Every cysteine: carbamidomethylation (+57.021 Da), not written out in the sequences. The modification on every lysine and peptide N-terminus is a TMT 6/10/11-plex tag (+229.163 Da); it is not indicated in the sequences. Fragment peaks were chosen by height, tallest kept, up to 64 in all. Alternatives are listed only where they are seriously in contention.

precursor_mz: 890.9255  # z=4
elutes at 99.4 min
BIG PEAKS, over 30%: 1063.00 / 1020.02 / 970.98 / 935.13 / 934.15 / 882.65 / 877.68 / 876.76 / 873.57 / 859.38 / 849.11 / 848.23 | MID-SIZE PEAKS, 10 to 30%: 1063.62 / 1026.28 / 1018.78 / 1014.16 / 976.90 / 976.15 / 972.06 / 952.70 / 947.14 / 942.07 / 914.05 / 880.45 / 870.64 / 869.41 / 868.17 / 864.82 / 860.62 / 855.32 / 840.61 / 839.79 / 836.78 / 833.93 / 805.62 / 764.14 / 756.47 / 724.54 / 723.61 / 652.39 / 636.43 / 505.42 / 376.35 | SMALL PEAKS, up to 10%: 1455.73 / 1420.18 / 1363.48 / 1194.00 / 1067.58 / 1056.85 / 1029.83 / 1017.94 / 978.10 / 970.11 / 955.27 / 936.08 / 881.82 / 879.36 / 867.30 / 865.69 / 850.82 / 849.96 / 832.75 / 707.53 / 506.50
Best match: NSMHVDM[Oxidation]ADEAYSIGPAPSQQSYLAM[Oxidation]EK, 0.50; else NSM[Oxidation]HVDMADEAYSIGPAPSQQSYLAM[Oxidation]EK, 0.40
The fragments leave the site open.
Protein's organism: Mus musculus
Measured neutral mass: 3559.673 Da
Annotated peaks (top candidate): {"y1": 376.35, "y2": 505.42, "y2 M+1": 506.50, "y3": 652.39, "y4": 723.61, "y4 M+1": 724.54, "y11(2+)": 764.14, "b12(2+)": 805.62, "y5": 836.78, "y13(2+)": 848.23, "y14(2+)": 876.76, "b15(2+)": 934.15, "y16(2+)": 976.90, "b17(2+)": 1017.94, "b23(2+)": 1363.48}

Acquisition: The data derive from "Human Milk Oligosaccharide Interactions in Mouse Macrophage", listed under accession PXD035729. Organism: Mus musculus. Sample conditions: strain: RAW 264.7; material: macrophage cells; extract: streptavidin enrichment of probe-crosslinked proteins. The protein sample was treated with trypsin for digestion. Fragment ions were generated by CID. Fragment tolerance: 0.5 m/z.